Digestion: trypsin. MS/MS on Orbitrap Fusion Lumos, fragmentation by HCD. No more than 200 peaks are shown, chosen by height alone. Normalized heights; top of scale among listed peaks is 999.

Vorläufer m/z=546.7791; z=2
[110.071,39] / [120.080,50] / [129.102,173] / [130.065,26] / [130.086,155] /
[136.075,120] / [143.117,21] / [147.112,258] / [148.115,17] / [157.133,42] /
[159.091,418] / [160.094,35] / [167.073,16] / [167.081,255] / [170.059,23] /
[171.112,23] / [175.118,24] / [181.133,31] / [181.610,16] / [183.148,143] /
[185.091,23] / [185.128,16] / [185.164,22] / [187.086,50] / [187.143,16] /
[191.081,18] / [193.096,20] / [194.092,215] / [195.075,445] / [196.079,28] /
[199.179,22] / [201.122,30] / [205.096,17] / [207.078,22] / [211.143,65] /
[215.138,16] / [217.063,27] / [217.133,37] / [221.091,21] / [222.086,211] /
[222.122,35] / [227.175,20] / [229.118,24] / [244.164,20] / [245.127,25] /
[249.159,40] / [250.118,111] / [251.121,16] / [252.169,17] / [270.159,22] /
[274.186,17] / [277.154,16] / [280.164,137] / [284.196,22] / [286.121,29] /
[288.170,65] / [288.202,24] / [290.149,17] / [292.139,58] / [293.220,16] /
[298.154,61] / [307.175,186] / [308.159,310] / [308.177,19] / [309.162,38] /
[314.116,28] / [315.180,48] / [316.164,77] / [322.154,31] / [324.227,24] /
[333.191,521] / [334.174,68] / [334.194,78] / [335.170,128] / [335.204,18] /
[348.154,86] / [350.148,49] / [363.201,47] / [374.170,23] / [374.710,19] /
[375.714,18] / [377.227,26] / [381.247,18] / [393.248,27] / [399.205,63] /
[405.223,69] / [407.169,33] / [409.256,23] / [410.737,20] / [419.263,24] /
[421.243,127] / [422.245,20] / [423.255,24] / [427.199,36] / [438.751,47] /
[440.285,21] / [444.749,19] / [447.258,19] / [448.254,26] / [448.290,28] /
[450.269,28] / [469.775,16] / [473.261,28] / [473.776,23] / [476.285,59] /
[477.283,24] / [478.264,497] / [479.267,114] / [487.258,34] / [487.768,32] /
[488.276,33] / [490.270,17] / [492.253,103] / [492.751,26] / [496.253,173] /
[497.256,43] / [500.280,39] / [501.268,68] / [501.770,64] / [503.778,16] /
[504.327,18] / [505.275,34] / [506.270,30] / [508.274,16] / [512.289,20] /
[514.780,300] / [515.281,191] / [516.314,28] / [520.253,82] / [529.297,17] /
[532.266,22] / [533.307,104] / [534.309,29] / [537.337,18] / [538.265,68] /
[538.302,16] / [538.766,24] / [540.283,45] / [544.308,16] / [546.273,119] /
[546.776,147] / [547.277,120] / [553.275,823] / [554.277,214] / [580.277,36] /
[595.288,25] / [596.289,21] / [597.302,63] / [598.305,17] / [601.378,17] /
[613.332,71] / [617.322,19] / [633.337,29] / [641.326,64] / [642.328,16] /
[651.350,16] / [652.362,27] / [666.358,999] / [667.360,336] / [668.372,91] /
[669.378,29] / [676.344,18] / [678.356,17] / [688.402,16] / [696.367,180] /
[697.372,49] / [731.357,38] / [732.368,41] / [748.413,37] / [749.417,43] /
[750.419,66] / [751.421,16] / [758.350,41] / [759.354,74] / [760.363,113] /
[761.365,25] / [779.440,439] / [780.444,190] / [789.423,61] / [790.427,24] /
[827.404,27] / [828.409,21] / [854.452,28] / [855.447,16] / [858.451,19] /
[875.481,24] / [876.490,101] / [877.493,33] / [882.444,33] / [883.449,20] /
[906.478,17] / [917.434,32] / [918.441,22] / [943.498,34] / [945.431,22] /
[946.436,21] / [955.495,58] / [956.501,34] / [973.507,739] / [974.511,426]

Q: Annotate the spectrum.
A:
- y5, 666.358
- y4, 553.275
- y2, 333.191
- y6, 779.440
- W immonium, 159.091
- y5 M+1, 667.360
- parent-CH4SO++, 514.780
- y1, 147.112
- y4 M+1, 554.277
- parent-CH4SO++ M+1, 515.281
- y6 M+1, 780.444
- b7-CH4SO, 696.367
- y3, 496.253
- y1-H2O, 129.102
- y1-NH3, 130.086
- parent++, 546.776
- int(S(-h2o)PI), 280.164
- parent++ M+1, 547.277
- Y immonium, 136.075
- b7, 760.363
- b3-CH4SO, 250.118
- b6-CH4SO, 533.307
- y7, 876.490
- int(LGYW), 520.253
- y2 M+1, 334.194
- y2-NH3, 316.164
- parent-NH3++, 538.265
- int(LGY), 334.174
- a4, 399.205
- b6, 597.302
- b5-CH4SO, 476.285
- b7-CH4SO M+1, 697.372
- y2-H2O, 315.180
- b4-CH4SO, 363.201
- y7++, 438.751
- b5, 540.283
- y3 M+1, 497.256
- a7, 732.368
- b4, 427.199
- W immonium M+1, 160.094
- int(GYW), 407.169
- y7 M+1, 877.493
- b8-CH4SO, 882.444
- b6-CH4SO M+1, 534.309
- a3, 286.121
- y8++, 473.261
- b3, 314.116
- int(S(-h2o)PIL), 393.248
- b2, 217.063
- b7 M+1, 761.365
- int(PIL), 324.227
- parent-NH3++ M+1, 538.766
- int(ILG), 284.196
- b8-CH4SO M+1, 883.449
- a5, 512.289
- int(ILGY), 447.258
- int(PILG), 381.247
- b6 M+1, 598.305
- y1 M+1, 148.115
- int(PILGY), 544.308
- b3-CH4SO M+1, 251.121

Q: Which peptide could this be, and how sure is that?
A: M(ox)S(-h2o)PILGYWK (probable, 90%)

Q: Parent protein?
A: Glutathione S-transferase class-mu 26 kDa isozyme (P08515, Schistosoma japonicum), residues 1 to 9.

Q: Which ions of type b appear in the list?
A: b2, b3, b4, b5, b6 and b7.

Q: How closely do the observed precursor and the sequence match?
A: The calculated m/z comes out at 546.7810, for an error of -3.4 ppm.

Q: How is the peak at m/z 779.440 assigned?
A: At m/z 779.440: y6, corresponding to the last 6 residues (ILGYWK), charge 1+.